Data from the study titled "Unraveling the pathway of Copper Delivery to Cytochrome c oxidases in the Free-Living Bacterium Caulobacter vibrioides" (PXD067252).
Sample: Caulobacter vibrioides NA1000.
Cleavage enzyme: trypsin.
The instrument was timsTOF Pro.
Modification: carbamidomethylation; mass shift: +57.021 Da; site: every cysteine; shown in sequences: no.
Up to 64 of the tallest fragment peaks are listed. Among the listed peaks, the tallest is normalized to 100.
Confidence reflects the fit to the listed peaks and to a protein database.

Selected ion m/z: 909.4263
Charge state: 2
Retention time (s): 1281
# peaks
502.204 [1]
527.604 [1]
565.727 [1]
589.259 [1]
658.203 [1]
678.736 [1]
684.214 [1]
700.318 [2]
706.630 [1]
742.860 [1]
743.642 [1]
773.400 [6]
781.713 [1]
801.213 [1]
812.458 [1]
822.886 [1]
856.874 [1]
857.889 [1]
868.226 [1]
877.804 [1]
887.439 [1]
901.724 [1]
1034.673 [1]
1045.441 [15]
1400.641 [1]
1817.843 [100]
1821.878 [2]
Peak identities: prec at 1817.843, b12 at 1400.641
Top hit: AWGLLM[Oxidation]DPEQNEDRK
How sure: 0.60
Neutral mass: 1816.838 Da